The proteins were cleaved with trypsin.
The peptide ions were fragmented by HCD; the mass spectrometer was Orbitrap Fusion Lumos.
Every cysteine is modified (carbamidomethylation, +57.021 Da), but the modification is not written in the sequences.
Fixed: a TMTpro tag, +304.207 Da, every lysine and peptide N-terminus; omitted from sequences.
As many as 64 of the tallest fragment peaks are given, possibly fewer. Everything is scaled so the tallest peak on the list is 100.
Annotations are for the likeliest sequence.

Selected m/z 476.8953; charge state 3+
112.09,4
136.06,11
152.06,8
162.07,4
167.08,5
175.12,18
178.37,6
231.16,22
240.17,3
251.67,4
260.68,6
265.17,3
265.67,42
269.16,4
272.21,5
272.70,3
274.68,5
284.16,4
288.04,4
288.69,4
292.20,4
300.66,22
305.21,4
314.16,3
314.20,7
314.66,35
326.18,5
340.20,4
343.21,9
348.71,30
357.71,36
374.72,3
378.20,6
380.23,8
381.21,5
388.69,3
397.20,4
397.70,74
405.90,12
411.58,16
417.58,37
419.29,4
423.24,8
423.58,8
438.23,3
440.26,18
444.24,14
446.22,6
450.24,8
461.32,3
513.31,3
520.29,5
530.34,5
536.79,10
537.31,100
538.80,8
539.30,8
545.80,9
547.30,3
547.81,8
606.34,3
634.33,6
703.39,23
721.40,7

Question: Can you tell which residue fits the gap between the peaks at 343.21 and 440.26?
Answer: Difference 97.05, in line with proline (P) (residue mass 97.05).

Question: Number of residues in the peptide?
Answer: Length: 9 residues.

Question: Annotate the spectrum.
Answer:
m/z 537.31: y5
m/z 397.70: b4-H3PO4(2+)
m/z 265.67: b2-H3PO4(2+)
m/z 314.66: b2(2+)
m/z 703.39: y7-H3PO4
m/z 231.16: b1(2+)
m/z 175.12: y1
m/z 440.26: y4
m/z 444.24: precursor-H3PO4(3+)
m/z 343.21: y3
m/z 423.24: y4-NH3
m/z 314.20: b3-H3PO4(2+)
m/z 446.22: b5-H3PO4(2+)
m/z 326.18: y3-NH3
m/z 520.29: y5-NH3
m/z 530.34: b2-H3PO4
m/z 269.16: y5(2+)
m/z 305.21: intact tag
m/z 112.09: immonium R-NH3
m/z 606.34: y6-H3PO4
m/z 461.32: b1

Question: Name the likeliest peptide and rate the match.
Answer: RS(+79.97)PS(+79.97)PPPAR [0.99]